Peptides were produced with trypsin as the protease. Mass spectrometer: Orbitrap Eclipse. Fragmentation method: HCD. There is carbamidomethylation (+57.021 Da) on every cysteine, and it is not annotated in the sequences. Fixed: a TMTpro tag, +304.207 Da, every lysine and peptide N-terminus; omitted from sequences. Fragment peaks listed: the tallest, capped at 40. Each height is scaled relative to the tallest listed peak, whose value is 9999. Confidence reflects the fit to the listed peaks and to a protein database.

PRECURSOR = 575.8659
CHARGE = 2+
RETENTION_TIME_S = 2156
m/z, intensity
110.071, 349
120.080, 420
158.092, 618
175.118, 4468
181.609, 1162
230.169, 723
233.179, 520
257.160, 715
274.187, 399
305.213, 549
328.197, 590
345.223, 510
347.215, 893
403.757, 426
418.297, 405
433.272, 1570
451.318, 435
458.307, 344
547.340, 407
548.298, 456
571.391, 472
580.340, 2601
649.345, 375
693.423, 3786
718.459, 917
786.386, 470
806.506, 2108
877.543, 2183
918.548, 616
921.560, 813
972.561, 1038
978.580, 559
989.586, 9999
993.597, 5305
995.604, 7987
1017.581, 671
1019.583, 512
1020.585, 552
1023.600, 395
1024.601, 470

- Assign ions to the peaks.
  {"120.080": "imm. F", "158.092": "y1-NH3", "175.118": "y1", "257.160": "y2-NH3", "274.187": "y2", "305.213": "tag ion", "328.197": "y3-NH3", "345.223": "y3", "433.272": "b1", "458.307": "y4", "571.391": "y5", "580.340": "b2", "693.423": "b3", "718.459": "y6", "806.506": "b4", "877.543": "b5"}

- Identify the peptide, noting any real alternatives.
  {"QFLIAVR": "99%"}

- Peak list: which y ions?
  y1, y2, y3, y4, y5 and y6.

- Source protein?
  Flap endonuclease 1 (FEN1, P39748), residues 41 to 47.